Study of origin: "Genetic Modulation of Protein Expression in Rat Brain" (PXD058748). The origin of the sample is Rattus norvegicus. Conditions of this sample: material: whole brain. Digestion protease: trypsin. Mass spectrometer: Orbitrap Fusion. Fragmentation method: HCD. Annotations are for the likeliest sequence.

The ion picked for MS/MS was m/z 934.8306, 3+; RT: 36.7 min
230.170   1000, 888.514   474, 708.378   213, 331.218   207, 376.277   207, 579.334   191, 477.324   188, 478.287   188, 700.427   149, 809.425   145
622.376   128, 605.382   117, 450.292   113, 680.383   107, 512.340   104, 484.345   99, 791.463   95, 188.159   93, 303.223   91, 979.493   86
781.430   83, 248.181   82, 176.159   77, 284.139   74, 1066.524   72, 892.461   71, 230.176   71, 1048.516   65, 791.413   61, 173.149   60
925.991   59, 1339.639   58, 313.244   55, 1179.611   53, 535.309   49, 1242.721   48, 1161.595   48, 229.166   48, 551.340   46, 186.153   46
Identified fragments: 376.277 -> y1 +K[TMT6plex] | 477.324 -> y2 +T | 605.382 -> y3 +Q | 791.463 -> y4 +W | 888.514 -> y5 +P | 700.427 -> y8++ +PGK[TMT6plex] | 331.218 -> b1 +[TMT6plex]-T | 478.287 -> b2 +F | 579.334 -> b3 +T | 708.378 -> b4 +E | 809.425 -> b5 +T | 791.413 -> b5-H2O | 892.461 -> b6-CH4SO | 979.493 -> b7-CH4SO | 1066.524 -> b8-CH4SO | 1179.611 -> b9-CH4SO | 1339.639 -> b10-CH4SO | 303.223 -> a1 | 450.292 -> a2 | 551.340 -> a3 | 680.383 -> a4 | 781.430 -> a5 | 284.139 -> int. PW | 512.340 -> int. PGK[TMT6plex] | 230.170 -> tag ion
Top candidate: [TMT6plex]-TFTETM[Oxidation]SSLC[Carbamidomethyl]PGK[TMT6plex]PWQTK[TMT6plex]
Match confidence: almost certain
Lower-ranked matches: n/a
Chemical formula: C116[13C]12H203N26[15N]3O36S2 | Precursor mass error: -0.0 ppm | Matched intensity: 80% | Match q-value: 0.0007 | Source protein: MYG1 exonuclease (Myg1, Q641W2) | Protein positions: 111-128 | Species: Rattus norvegicus | Observed mass: 2801.470 Da | Residues the ladder does not order: M6-C10, P11-K13